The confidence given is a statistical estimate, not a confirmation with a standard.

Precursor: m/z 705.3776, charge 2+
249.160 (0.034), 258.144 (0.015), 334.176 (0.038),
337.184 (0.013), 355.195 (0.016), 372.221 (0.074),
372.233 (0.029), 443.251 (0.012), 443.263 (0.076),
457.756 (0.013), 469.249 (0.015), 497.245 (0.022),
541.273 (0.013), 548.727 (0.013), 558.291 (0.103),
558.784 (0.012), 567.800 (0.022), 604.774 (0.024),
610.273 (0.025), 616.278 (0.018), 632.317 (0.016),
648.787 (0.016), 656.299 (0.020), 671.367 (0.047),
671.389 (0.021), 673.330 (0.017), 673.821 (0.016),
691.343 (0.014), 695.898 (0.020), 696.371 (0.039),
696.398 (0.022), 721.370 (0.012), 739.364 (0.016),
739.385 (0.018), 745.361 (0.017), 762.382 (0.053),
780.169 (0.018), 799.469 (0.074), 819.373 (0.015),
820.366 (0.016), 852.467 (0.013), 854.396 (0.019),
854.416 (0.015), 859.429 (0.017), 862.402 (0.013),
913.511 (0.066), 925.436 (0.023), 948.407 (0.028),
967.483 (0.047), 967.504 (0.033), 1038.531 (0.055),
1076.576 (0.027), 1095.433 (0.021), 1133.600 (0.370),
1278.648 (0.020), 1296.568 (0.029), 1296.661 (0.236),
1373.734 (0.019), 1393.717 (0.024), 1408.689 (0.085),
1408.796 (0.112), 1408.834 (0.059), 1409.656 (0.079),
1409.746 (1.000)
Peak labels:
mz,ion
249.16,a2+
258.14,y2-NH3+
334.18,b3+
355.20,y3-NH3+
372.22,y3+
443.26,y4+
497.25,b4+
558.29,y5+
558.78,y10-NH3++
632.32,b11++
671.37,y6+
696.37,parent-H2O++
721.37,b6-H2O+
739.39,b6+
799.47,y7+
852.47,b7+
913.51,y8+
967.48,b8+
1038.53,b9+
1076.58,y9+
1133.60,y10+
1278.65,y11-H2O+
1296.66,y11+
1409.75,parent+
Best match: IYGYNKIDAPQK [99%]
Elemental formula: C65H100N16O19 | Explained intensity: 70% | Backbone bonds with an ion: 10 of 11 | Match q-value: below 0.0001 | Protein: Phenylalanine--tRNA ligase beta subunit (pheT, A0A3M7TGJ8) | Protein positions: 483-494 | Residues whose order the peaks leave open: P10-Q11

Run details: organism=Chryseobacterium nematophagum. Sample details: material: culture supernatant (secreted proteins); time: overnight culture; extract: TCA precipitation. The sample was digested using trypsin. Note that the instrument was timsTOF HT.